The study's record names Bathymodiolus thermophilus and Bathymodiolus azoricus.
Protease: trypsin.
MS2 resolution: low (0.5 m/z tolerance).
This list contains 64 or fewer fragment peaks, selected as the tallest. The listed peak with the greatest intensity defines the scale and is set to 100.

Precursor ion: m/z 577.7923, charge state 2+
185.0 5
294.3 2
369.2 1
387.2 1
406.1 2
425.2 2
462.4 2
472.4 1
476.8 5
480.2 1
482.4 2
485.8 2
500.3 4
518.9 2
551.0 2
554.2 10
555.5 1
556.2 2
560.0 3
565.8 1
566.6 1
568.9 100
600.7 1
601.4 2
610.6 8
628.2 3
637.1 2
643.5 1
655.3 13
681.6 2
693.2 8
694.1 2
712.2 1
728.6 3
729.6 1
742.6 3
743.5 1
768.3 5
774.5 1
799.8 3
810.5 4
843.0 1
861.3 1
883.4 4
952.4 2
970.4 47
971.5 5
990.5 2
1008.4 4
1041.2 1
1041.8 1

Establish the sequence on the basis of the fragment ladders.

The neutral mass calculated from the precursor m/z 577.7923 and charge 2+ is 1153.570 Da.

y series read C-terminus first; origin at water plus a proton (19.018):
y2 294.3: +275.3 = possibly F + K/Q, or K/Q + M(+15.99) (order not shown)
y3 425.2: +130.9 = M
y4 554.2: +129.0 = E
y5 655.3: +101.1 = T
y6 768.3: +113.0 = L/I
y7 883.4: +115.1 = D
y8 970.4: +87.0 = S
Subtract the last y ion from the whole peptide (MH+): 184.2 = possibly A + L/I, or P + S (order not shown)

Series: b; read from: N-terminus; start: a proton (1.007):
b2 185.0: +184.0 = possibly A + L/I, or P + S (order not shown)
b? 500.3: +315.3 = possibly E + W (order not shown)
b? 601.4: +101.1 = T
b? 1008.4: +407.0 = an unassigned stretch
Interval from the last b ion to the full peptide (MH+ less H2O): 128.2 = K/Q

Given the precursor mass, the b ion at 1008.4 and the y ion at 294.3 break bonds that are 147.1 apart: F

So far the sequence reads [gap 184.0]SDLTEMF(K/Q), with masses in place of the unread parts. Mass does not tell L from I, so L stands for either.

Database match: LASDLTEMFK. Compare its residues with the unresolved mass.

184.0 Da is LA, whose residues add up to 184.121.
The peptide's calculated mass is 1153.569 Da.

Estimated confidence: very high
Peak assignments:
294.3: y2
425.2: y3
554.2: y4
655.3: y5
768.3: y6
883.4: y7
970.4: y8
485.8: y8^2
185.0: b2
500.3: b5
601.4: b6
1008.4: b9
476.8: y8-18^2
568.9: parent-18^2
971.5: y8 M+1